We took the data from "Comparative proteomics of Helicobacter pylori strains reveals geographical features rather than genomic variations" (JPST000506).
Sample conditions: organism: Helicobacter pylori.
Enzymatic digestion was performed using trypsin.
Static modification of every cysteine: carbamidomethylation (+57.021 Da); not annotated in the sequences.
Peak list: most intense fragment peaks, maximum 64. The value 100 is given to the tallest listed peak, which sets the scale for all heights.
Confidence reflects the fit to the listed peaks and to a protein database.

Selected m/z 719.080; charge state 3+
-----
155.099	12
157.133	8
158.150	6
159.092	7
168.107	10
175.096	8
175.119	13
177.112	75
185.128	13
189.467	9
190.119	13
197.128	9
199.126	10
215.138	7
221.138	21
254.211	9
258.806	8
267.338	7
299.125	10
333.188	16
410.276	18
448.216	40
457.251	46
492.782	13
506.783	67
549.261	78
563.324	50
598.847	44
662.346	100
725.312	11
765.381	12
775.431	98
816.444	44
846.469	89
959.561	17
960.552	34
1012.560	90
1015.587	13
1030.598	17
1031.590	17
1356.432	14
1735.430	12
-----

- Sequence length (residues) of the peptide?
  Peptide length = 20 residues.

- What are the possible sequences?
  YGWKPALPVIALAILTDASR
Reliability: 99%

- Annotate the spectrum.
  - int(AL-CO), 157.133
- W immonium, 159.092
- y1, 175.119
- int(AL), 185.128
- int(PV), 197.128
- int(LT), 215.138
- y3, 333.188
- int(KPAL), 410.276
- y4, 448.216
- b8 2+, 457.251
- b9 2+, 506.783
- y5, 549.261
- b10 2+, 563.324
- b11 2+, 598.847
- y6, 662.346
- y7, 775.431
- b7, 816.444
- y8, 846.469
- y9, 959.561
- b9, 1012.560
- y10, 1030.598
- y10 13C, 1031.590

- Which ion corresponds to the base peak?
  The signal at m/z 662.346 is annotated y6: the last 6 residues (LTDASR), charge 1+.